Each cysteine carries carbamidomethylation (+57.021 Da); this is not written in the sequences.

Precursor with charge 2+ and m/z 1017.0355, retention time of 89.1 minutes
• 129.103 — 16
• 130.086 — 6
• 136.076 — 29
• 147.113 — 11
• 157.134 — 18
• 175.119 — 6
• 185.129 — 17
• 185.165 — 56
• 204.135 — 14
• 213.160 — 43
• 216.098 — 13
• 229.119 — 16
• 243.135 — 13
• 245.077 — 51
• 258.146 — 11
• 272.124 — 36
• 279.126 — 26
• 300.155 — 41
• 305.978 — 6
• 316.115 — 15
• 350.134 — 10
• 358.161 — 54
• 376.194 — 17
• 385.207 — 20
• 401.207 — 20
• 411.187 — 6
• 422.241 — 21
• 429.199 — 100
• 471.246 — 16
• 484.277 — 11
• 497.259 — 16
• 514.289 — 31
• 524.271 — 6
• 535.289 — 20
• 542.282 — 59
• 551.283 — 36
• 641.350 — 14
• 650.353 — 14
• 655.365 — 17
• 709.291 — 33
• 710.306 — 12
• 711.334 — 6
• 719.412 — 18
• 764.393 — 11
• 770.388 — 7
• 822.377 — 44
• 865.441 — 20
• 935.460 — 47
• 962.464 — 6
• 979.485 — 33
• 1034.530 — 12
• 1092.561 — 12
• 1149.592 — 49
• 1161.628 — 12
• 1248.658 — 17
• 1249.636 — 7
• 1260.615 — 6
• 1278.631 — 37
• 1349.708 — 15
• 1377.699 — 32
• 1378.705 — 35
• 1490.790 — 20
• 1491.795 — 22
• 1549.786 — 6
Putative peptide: GDVLVEATSGNTGIALSMIGK
Probability correct: 0.90
Next best: -
Modifications: none
Error: +2.7 ppm
Intensity explained: 14%
Bonds covered: 10 of 20
Taxon: Clostridioides difficile
Residues the ladder does not order: G1-V3, E6-A7, G10-I14, A15-L16, S17-I19
Fragment ions:
129.103	y1-H2O+
130.086	y1-NH3+
147.113	y1+
204.135	y2+
272.124	b3+
385.207	b4+
484.277	b5+
535.289	y5+
719.412	y7+
1161.628	y12+
1248.658	y13+
1349.708	y14+
1549.786	y16+
Another precursor seems to contribute: ALDEIIVEGINTNVEFQK, charge 2, m/z 1016.53; its peaks: b2+ 185.129, b3+ 300.155, y3+ 422.241, b4+ 429.199, b5+ 542.282, y4+ 551.283, y5+ 650.353, b6+ 655.365, y6+ 764.393, y7+ 865.441, y8+ 979.485, y9+ 1092.561, y10+ 1149.592, y11+ 1278.631, y12+ 1377.699, y13+ 1490.790

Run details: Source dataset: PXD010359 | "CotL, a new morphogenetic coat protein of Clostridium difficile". Sample from Clostridioides difficile 630. Protein digestion was performed with trypsin. Data were collected with HCD fragmentation on Q Exactive HF.